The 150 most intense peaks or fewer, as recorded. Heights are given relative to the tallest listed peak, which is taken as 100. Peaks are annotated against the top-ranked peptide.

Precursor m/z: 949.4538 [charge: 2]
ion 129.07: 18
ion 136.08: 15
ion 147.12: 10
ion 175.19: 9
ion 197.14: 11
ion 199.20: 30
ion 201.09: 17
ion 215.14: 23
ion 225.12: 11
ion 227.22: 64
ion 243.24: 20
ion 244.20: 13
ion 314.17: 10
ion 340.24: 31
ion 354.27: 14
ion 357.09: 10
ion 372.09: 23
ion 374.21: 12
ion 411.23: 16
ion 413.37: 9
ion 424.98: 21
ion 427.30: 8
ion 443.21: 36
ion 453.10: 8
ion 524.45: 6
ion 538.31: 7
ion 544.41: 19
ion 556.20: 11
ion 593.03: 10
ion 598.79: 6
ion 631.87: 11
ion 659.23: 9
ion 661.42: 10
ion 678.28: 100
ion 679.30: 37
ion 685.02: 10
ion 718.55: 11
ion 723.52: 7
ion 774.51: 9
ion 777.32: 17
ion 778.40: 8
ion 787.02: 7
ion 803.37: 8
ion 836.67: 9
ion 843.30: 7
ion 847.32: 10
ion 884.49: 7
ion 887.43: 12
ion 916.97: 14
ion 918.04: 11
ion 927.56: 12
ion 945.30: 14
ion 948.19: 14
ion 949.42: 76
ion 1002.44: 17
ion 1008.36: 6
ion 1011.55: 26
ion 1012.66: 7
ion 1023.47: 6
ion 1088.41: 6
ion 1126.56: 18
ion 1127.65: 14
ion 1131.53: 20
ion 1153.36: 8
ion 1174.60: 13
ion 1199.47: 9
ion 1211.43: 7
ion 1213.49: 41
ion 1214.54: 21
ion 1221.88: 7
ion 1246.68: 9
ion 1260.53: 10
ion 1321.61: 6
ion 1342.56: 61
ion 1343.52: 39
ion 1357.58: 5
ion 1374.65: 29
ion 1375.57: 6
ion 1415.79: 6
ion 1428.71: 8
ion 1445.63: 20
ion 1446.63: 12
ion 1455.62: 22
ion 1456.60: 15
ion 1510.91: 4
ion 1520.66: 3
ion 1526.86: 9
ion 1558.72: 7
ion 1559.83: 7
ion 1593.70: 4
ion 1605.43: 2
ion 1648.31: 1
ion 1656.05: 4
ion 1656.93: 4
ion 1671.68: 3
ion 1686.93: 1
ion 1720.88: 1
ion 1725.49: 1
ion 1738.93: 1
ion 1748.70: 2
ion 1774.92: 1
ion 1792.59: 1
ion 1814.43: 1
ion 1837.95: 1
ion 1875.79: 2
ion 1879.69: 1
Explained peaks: 678.28 (y5) | 1342.56 (y11) | 1213.49 (y10) | 1343.52 (y11 isotope) | 679.30 (y5 isotope) | 443.21 (b4) | 1011.55 (y8) | 215.14 (a2) | 372.09 (b3) | 1455.62 (y12) | 1214.54 (y10 isotope) | 1445.63 (b13) | 243.24 (b2) | 1126.56 (y9) | 777.32 (y6) | 1456.60 (y12 isotope) | 1127.65 (y9 isotope) | 887.43 (b8) | 1446.63 (b13 isotope) | 556.20 (b5) | 225.12 (b2-H2O) | 175.19 (y1) | 453.10 (y3) | 1428.71 (b13-NH3) | 778.40 (y6 isotope) | 1012.66 (y8 isotope) | 1558.72 (b14-H2O) | 538.31 (b5-H2O) | 1559.83 (b14-H2O isotope)
Plausible peptides:
#1 EIEAIESDSFVPQMFR - 0.99
Modifications: none | Error: +0.1 ppm | Explained intensity: 44% | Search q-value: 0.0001 | Observed mass: 1896.893 Da | Order not fixed by the main ion series: E1-I2, S9-F10, P12-Q13, M14-F15

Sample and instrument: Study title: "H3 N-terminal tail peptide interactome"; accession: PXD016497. Species of origin: Xenopus laevis. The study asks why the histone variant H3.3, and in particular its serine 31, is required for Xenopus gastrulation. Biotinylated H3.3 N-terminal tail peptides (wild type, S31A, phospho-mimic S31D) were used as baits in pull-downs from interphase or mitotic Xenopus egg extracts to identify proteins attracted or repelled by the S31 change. The digestion used trypsin. The spectra come from Orbitrap Fusion, and fragmentation was by HCD. Fragments were measured at unit resolution, so match them within 0.5 m/z.